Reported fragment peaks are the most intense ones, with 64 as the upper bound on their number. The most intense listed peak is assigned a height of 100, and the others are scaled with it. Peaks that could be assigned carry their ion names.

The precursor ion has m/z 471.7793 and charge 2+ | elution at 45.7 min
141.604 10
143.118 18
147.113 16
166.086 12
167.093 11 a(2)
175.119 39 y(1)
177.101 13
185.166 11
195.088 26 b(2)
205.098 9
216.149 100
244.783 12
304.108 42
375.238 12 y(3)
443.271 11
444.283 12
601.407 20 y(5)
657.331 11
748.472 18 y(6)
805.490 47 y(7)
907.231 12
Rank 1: HGFLILSR
Probability: 0.99
Mods: none
Formula: C44H71N13O10
Intensity explained: 37%
Backbone bonds with an ion: 5 of 7
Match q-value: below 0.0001
Source protein: Cleavage and polyadenylation specificity factor subunit 1 (CPSF1, Q10569)
Residues: 573-580
Protein's organism: Bos taurus
Residues whose order the peaks leave open: L6-S7

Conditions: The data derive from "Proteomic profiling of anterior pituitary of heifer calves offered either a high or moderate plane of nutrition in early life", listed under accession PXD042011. Organism of origin: Bos taurus. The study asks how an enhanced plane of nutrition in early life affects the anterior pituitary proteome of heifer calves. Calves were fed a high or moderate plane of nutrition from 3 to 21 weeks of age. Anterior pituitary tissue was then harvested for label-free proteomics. Experimental condition: material: anterior pituitary; time: 21 weeks of age. Proteolytic enzyme: trypsin. MS2 spectra: HCD, acquired on Q Exactive HF.